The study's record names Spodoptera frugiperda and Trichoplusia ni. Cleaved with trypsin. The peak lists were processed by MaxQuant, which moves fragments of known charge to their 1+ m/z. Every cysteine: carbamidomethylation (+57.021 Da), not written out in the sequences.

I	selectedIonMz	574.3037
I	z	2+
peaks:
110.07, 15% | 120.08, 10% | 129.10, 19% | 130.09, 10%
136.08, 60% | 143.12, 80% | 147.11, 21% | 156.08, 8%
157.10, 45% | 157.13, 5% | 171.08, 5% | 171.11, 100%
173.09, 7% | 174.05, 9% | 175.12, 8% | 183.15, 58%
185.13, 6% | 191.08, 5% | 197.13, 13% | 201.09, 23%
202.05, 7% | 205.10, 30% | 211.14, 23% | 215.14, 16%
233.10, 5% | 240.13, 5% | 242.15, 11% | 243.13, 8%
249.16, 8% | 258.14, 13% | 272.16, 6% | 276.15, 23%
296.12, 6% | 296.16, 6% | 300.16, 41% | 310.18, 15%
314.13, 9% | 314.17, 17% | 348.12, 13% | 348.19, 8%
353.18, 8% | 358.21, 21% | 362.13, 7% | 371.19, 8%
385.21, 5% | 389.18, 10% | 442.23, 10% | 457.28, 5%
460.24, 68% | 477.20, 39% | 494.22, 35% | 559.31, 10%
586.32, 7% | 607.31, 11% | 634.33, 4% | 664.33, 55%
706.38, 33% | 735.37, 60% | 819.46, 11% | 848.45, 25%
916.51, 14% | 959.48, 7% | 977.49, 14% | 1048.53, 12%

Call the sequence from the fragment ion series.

Charge 2+ and m/z 574.3037 put the neutral mass of the precursor at 1146.593 Da.

y series | from C-terminus | start H2O + H+ (19.018):
y1 147.11: +128.09 = K
y2 276.15: +129.04 = E
y? 494.22: +218.07 = a gap that may be A + M(+15.99), or M + S (this step gives no order)
y? 607.31: +113.09 = L/I
y? 664.33: +57.02 = G
y? 735.37: +71.04 = A
y? 848.45: +113.08 = L/I
y? 977.49: +129.04 = E
y? 1048.53: +71.04 = A
Delta mass, final y ion to intact peptide (MH+): 99.07 = V

b ions, from the N-terminus, starting at a proton (1.007):
b2 171.11: +170.10 = a gap that may be A + V, or G + L/I (this step gives no order)
b3 300.16: +129.05 = E

From these steps alone: VAELAGL[gap 218.07]EK. Mass does not tell L from I, so L stands for either.

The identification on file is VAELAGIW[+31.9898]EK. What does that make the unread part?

W[+31.9898] weighs 218.069, for the gap of 218.07.
Its calculated mass is 1146.592 Da, and the precursor gives 1146.593.

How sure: fairly high, 90%
Peaks accounted for: y1-H2O = 129.10, y1-NH3 = 130.09, a2 = 143.12, y1 = 147.11, int(LA-CO) = 157.13, b2 = 171.11, int(AE-CO) = 173.09, int(LA) = 185.13, int(AE) = 201.09, int(EL-CO) = 215.14, int(LAG) = 242.15, int(EL) = 243.13, y2-H2O = 258.14, a3 = 272.16, y2 = 276.15, int(AEL-H2O) = 296.16, b3 = 300.16, int(AEL) = 314.17, int(W[+31.9898]E) = 348.12, int(ELAG) = 371.19, int(AELA) = 385.21, int(GIW[+31.9898]) = 389.18, y3-NH3 = 477.20, y3 = 494.22, y4 = 607.31, y5 = 664.33, y6 = 735.37, y7 = 848.45, y8-H2O = 959.48, y8 = 977.49, y9 = 1048.53